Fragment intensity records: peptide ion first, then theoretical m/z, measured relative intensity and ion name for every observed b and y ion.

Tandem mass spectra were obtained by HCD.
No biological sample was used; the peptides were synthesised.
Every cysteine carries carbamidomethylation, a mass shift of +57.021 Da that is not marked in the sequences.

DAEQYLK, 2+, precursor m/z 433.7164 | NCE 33
```
147.113 / 100.0 = y1
187.071 / 63.1 = b2
260.197 / 57.9 = y2
316.114 / 10.5 = b3
423.260 / 57.9 = y3
444.173 / 5.3 = b4
551.319 / 42.1 = y4
680.361 / 94.7 = y5
751.398 / 13.2 = y6
```

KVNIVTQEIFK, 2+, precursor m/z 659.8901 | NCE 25
```
147.113 / 42.3 = y1
228.171 / 42.3 = b2
294.181 / 73.1 = y2
342.214 / 13.5 = b3
407.265 / 19.2 = y3
455.298 / 40.4 = b4
456.761 / 9.6 = b8 2+
513.303 / 5.8 = b9 2+
536.308 / 9.6 = y4
546.308 / 1.9 = y9 2+
554.366 / 34.6 = b5
586.837 / 3.8 = b10 2+
595.843 / 3.8 = y10 2+
655.414 / 7.7 = b6
664.366 / 11.5 = y5
765.414 / 61.5 = y6
783.472 / 5.8 = b7
864.483 / 76.9 = y7
912.515 / 23.1 = b8
977.567 / 23.1 = y8
1025.599 / 36.5 = b9
1091.609 / 100.0 = y9
1172.667 / 17.3 = b10
1190.678 / 48.1 = y10
```

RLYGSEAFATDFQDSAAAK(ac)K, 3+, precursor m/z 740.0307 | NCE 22
```
147.113 / 27.0 = y1
270.192 / 2.0 = b2
317.218 / 32.0 = y2
388.255 / 36.0 = y3
389.198 / 21.0 = b7 2+
430.727 / 16.0 = y8 2+
459.293 / 32.0 = y4
462.732 / 31.0 = b8 2+
498.251 / 54.0 = b9 2+
504.261 / 32.0 = y9 2+
530.330 / 18.0 = y5
548.775 / 28.0 = b10 2+
561.775 / 5.0 = y10 2+
606.288 / 48.0 = b11 2+
612.299 / 26.0 = y11 2+
617.362 / 39.0 = y6
647.817 / 10.0 = y12 2+
679.822 / 15.0 = b12 2+
706.352 / 19.0 = b6
721.352 / 3.0 = y13 2+
732.389 / 92.0 = y7
743.852 / 11.0 = b13 2+
756.870 / 3.0 = y14 2+
777.389 / 77.0 = b7
801.365 / 13.0 = b14 2+
844.881 / 5.0 = b15 2+
860.447 / 61.0 = y8
880.400 / 10.0 = b16 2+
915.918 / 14.0 = b17 2+
924.457 / 68.0 = b8
995.495 / 100.0 = b9
1007.516 / 46.0 = y9
1036.490 / 15.0 = b19 2+
1096.542 / 20.0 = b10
1122.543 / 35.0 = y10
1211.569 / 44.0 = b11
1223.590 / 31.0 = y11
1294.627 / 11.0 = y12
1358.638 / 16.0 = b12
```

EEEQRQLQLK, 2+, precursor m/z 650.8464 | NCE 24
```
147.113 / 80.0 = y1
259.092 / 7.0 = b2
260.197 / 100.0 = y2
388.135 / 5.0 = b3
388.255 / 35.0 = y3
457.222 / 7.0 = b7 2+
457.283 / 90.0 = y7 2+
501.340 / 17.0 = y4
521.252 / 70.0 = b8 2+
521.804 / 76.0 = y8 2+
577.794 / 42.0 = b9 2+
586.325 / 79.0 = y9 2+
672.295 / 15.0 = b5
800.353 / 14.0 = b6
913.437 / 42.0 = b7
1041.496 / 100.0 = b8
1154.580 / 80.0 = b9
```

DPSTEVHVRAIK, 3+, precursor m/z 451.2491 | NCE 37
```
147.113 / 45.0 = y1
213.087 / 24.0 = b2
260.197 / 5.0 = y2
300.119 / 41.0 = b3
331.234 / 7.0 = y3
362.235 / 67.0 = y6 2+
411.769 / 44.0 = y7 2+
476.290 / 20.0 = y8 2+
487.335 / 28.0 = y4
526.814 / 23.0 = y9 2+
570.330 / 52.0 = y10 2+
586.404 / 72.0 = y5
723.462 / 100.0 = y6
822.531 / 41.0 = y7
951.573 / 26.0 = y8
1139.653 / 3.0 = y10
```